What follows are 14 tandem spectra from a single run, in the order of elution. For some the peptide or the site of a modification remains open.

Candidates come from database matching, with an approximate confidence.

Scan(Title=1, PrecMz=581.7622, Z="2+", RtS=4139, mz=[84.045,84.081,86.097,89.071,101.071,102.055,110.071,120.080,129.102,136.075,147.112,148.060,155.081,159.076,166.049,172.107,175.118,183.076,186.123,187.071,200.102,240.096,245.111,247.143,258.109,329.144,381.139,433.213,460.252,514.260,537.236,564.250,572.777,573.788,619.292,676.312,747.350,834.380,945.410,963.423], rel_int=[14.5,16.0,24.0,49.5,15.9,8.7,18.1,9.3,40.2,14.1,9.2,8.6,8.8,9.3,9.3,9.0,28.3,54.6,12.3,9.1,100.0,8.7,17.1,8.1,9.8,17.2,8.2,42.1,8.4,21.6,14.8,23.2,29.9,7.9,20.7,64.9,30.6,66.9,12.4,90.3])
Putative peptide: AQESAGWGSNR
Confidence: firm, 99%
Chemical formula: C47H71N17O18
Annotation: 84.045 [immonium E-H2O], 101.071 [immonium Q], 102.055 [immonium E], 159.076 [int. SA], 172.107 [a2], 175.118 [y1], 183.076 [b2-NH3], 200.102 [b2], 240.096 [int. QE-H2O], 258.109 [int. QE], 329.144 [b3], 433.213 [y4], 537.236 [y10-H2O²⁺], 619.292 [y5], 676.312 [y6], 747.350 [y7], 834.380 [y8], 945.410 [y9-H2O], 963.423 [y9]

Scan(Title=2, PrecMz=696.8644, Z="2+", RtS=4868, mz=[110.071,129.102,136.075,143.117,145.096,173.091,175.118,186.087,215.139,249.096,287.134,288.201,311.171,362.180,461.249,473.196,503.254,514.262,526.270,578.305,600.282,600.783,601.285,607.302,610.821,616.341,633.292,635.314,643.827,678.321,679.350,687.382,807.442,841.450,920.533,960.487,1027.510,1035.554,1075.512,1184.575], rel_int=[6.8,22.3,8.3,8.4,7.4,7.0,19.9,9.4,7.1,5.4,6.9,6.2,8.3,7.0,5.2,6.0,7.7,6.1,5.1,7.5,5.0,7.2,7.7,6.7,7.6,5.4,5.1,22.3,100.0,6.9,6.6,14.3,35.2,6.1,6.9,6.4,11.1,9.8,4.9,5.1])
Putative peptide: TANADLPLAH(cam)GQK
Confidence: fair, 70%
Annotation: 110.071 [immonium H], 129.102 [y1-H2O], 145.096 [a2], 173.091 [b2], 287.134 [b3], 473.196 [b5], 526.270 [y4], 610.821 [y11²⁺], 807.442 [y7], 920.533 [y8], 1035.554 [y9]

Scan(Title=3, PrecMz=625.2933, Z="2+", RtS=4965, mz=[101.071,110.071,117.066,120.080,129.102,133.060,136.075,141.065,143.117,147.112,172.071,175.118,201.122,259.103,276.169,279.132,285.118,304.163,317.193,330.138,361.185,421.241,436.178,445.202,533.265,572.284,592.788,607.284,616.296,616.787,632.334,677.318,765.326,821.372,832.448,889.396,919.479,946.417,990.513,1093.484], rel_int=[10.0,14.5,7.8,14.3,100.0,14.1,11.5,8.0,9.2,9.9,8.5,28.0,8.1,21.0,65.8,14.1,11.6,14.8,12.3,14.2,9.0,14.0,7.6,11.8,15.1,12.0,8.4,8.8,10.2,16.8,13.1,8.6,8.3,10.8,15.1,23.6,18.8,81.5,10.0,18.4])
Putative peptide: (cam)-VFGPDETASNR
Confidence: fair, 80%
Annotation: 120.080 [immonium F], 129.102 [a1], 175.118 [y1], 276.169 [a2], 304.163 [b2], 361.185 [b3], 445.202 [y8²⁺], 677.318 [y6], 889.396 [y8], 946.417 [y9], 1093.484 [y10]

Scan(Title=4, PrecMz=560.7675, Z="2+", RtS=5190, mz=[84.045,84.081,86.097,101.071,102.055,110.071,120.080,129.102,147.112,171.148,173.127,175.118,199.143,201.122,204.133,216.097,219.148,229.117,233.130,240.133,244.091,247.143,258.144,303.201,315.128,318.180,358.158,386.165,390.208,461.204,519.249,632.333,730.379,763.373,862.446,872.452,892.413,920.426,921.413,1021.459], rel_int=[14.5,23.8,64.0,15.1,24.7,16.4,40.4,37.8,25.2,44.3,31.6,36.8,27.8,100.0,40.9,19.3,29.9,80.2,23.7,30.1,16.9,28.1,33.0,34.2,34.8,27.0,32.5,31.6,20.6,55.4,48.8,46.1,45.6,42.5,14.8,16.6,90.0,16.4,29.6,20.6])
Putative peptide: not identified

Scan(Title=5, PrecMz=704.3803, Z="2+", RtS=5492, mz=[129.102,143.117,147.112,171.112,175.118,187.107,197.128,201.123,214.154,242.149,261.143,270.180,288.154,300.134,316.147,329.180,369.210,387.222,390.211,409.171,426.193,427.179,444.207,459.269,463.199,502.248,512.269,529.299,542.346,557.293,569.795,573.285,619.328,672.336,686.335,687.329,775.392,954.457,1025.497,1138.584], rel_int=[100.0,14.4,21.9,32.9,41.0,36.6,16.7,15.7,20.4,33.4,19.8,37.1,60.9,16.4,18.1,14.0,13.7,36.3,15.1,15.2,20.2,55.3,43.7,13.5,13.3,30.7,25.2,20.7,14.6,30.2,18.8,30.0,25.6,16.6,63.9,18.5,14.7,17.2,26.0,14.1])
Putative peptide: VAVLADQHN(deam)NVVK
Confidence: speculative, 35%
Alternatives: VAVLADQHNN(deam)VVK, speculative, 20%; VAVLADQ(deam)HNNVVK, speculative, 20%
The fragments leave the site open.
Annotation (best match): 129.102 [y1-H2O], 143.117 [a2], 147.112 [y1], 171.112 [b2], 270.180 [b3], 557.293 [y5-NH3], 569.795 [y10²⁺], 573.285 [b11-NH3²⁺], 619.328 [y11²⁺], 954.457 [y8], 1025.497 [y9], 1138.584 [y10]

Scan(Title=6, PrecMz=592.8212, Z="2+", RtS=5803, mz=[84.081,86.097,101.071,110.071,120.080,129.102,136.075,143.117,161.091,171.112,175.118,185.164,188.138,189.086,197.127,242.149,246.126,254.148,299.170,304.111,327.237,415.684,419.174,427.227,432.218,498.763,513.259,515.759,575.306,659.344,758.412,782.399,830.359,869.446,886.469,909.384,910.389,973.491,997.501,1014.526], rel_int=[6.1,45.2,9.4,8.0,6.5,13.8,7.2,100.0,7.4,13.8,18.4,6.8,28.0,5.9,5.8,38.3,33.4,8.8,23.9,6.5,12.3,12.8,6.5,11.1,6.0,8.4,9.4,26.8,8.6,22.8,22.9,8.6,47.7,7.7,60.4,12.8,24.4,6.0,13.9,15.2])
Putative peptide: (cam)-LQQVNLQER
Confidence: good, 85%
Chemical formula: C49H85N17O17
Annotation: 86.097 [immonium L/I], 101.071 [immonium Q], 143.117 [a1], 171.112 [b1], 175.118 [y1], 242.149 [int. LQ], 299.170 [b2], 427.227 [b3], 432.218 [y3], 498.763 [y8-H2O²⁺], 659.344 [y5], 758.412 [y6], 869.446 [y7-NH3], 886.469 [y7], 997.501 [y8-NH3], 1014.526 [y8]

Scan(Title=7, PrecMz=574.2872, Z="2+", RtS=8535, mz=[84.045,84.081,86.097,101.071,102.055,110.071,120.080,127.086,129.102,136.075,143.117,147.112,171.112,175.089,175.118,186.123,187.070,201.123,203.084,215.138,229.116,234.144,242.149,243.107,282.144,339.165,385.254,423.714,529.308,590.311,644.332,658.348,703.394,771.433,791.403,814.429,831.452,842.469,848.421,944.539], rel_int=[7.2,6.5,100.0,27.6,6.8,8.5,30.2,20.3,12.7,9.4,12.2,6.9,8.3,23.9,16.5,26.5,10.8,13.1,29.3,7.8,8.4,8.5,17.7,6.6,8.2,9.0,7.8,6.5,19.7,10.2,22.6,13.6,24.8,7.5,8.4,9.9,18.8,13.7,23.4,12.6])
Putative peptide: Q(deam)GLGFEGSPVR
Confidence: firm, 98%
Chemical formula: C50H78N14O17
Annotation: 84.045 [immonium E-H2O], 86.097 [immonium L/I], 102.055 [a1], 120.080 [immonium F], 175.118 [y1], 187.070 [b2], 282.144 [b3-H2O], 339.165 [b4-H2O], 644.332 [y6], 791.403 [y7], 848.421 [y8]

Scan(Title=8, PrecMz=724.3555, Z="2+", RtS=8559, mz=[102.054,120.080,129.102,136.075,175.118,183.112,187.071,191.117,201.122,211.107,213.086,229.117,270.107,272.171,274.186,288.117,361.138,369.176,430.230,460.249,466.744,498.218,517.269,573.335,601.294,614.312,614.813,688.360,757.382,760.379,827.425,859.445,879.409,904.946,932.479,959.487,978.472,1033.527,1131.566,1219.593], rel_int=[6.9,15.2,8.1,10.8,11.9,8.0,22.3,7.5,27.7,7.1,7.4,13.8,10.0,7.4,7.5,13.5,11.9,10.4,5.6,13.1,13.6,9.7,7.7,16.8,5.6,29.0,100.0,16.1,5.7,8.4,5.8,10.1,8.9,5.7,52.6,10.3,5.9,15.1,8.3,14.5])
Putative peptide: EVGETPFN(deam)LTSPR
Confidence: firm, 99%
Chemical formula: C63H98N16O23
Annotation: 102.054 [a1], 120.080 [immonium F], 175.118 [y1], 187.071 [int. GE], 201.122 [a2], 211.107 [b2-H2O], 229.117 [b2], 270.107 [int. GET-H2O], 272.171 [y2], 288.117 [int. GET], 460.249 [y4], 466.744 [y8²⁺], 498.218 [b5-H2O], 517.269 [y9²⁺], 573.335 [y5], 601.294 [y11-H2O²⁺], 688.360 [y6], 932.479 [y8], 1033.527 [y9], 1219.593 [y11]

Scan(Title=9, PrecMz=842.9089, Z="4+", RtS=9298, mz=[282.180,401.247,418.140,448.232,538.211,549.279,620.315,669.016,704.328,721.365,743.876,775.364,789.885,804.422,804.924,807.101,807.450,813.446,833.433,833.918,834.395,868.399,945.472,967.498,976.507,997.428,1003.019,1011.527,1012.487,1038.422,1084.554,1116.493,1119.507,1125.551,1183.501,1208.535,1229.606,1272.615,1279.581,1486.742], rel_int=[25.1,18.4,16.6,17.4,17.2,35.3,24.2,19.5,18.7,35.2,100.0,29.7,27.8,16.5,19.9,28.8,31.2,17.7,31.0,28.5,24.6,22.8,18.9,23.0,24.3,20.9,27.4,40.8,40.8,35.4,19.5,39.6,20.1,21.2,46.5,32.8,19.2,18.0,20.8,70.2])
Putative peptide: QAGGQLFQKRPDVISPGGNAYGEEM(ox)TATC(cam)LR at M+1
Confidence: good, 90%
Chemical formula: C142H227N43O48S2
Annotation: 448.232 [y3], 549.279 [y4], 620.315 [y5], 721.365 [y6], 804.924 [b15-NH3²⁺], 813.446 [b15²⁺], 868.399 [y7], 967.498 [b19-NH3²⁺], 1003.019 [b20-NH3²⁺], 1011.527 [b20²⁺], 1084.554 [b21-NH3²⁺], 1119.507 [y10-CH4SO], 1183.501 [y10]

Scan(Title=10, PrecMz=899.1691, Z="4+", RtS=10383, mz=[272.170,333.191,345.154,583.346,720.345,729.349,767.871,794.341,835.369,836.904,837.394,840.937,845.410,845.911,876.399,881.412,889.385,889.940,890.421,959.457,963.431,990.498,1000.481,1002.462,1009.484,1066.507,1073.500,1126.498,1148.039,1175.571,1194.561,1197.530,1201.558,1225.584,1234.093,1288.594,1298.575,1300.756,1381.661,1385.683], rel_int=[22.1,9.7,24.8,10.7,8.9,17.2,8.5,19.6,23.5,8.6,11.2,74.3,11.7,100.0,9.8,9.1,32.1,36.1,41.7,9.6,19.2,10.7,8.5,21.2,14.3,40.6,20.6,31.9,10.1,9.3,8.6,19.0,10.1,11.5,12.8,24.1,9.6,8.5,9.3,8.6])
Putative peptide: VAGATPHDLGAPNERPFDATNYTAYQDC(cam)NLWK at M+1
Confidence: good, 90%
Chemical formula: C158H230N44O51S
Annotation: 333.191 [y2], 720.345 [y5], 835.369 [y6], 963.431 [y7], 990.498 [b11], 1000.481 [b20-H2O²⁺], 1009.484 [b20²⁺], 1066.507 [b21²⁺], 1126.498 [y8], 1148.039 [b22²⁺], 1197.530 [y9], 1298.575 [y10]

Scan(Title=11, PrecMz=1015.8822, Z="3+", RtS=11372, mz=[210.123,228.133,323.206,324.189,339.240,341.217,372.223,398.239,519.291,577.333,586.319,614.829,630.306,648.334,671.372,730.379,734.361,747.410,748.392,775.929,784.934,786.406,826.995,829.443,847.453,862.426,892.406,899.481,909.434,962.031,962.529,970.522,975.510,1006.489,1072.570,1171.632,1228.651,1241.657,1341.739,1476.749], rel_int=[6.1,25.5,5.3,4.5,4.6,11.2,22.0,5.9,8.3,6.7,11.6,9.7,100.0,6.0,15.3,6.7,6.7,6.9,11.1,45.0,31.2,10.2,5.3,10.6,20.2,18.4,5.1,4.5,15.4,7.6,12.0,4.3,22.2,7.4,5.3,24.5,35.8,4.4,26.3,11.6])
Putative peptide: no confident match

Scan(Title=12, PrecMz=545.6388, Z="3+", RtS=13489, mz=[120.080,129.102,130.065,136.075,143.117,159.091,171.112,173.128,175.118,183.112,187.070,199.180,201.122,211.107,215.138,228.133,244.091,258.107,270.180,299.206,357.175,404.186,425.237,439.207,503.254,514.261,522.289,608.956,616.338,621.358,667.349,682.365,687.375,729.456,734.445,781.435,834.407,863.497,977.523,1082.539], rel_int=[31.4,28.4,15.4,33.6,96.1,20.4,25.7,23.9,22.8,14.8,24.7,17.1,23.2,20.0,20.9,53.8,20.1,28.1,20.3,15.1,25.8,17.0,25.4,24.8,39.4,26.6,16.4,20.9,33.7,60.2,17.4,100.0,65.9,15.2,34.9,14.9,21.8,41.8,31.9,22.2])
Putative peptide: GIGVILDWVPGHFPK
Confidence: tentative, 45%
Alternatives: GIGVIIDWVPGHFPK, tentative, 45%
The I/L forms fit the peaks equally well.
Annotation (best match): 120.080 [immonium F], 129.102 [y1-H2O], 143.117 [a2], 159.091 [immonium W], 171.112 [b2], 228.133 [b3], 270.180 [int. IGV], 439.207 [int. PGHF], 514.261 [int. LDWV], 682.365 [y6], 687.375 [b13-H2O²⁺], 781.435 [y7], 1082.539 [y9]

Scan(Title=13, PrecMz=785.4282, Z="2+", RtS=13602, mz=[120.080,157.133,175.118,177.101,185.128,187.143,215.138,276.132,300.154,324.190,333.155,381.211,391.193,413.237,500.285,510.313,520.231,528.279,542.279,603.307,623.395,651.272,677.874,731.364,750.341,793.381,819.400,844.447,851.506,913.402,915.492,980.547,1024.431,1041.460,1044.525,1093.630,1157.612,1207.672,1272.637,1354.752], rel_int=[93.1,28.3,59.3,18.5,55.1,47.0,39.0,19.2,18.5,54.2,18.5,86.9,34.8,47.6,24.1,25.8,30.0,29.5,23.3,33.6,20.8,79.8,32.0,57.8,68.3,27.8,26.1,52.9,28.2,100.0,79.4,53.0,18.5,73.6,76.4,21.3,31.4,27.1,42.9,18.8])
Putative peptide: none found

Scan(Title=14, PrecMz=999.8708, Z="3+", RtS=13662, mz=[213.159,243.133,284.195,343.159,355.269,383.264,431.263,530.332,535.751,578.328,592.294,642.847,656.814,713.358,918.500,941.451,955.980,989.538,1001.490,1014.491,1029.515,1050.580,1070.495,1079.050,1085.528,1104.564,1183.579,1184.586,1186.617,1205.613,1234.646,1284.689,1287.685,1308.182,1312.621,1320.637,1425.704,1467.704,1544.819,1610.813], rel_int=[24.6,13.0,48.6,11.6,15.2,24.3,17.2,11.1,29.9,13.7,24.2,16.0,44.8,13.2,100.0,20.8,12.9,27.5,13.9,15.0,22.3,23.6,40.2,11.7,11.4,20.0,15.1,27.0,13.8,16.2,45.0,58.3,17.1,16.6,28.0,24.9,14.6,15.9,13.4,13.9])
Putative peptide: IVAVFPTLVFGGSVGT(-h2o)ADPHPTSYLTAGLK
Confidence: speculative, 25%
Alternatives: IVAVFPTLVFGGSVGTAD(-h2o)PHPTSYLTAGLK, speculative, 10%; IVAVFPTLVFGGS(-h2o)VGTADPHPTSYLTAGLK, speculative, 5%
The fragments leave the site open.
Annotation (best match): 213.159 [b2], 284.195 [b3], 355.269 [a4], 383.264 [b4], 530.332 [b5], 642.847 [y12²⁺], 955.980 [y20²⁺], 1029.515 [y21²⁺], 1050.580 [y10], 1079.050 [y22²⁺], 1234.646 [y25²⁺], 1284.689 [y12], 1308.182 [y26²⁺], 1610.813 [y16]

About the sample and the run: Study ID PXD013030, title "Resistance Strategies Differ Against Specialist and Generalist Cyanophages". The sample: organism: Synechococcus; treatment: cyanophage infection. The enzyme used for digestion was trypsin. Instrument and fragmentation method: Q Exactive, HCD.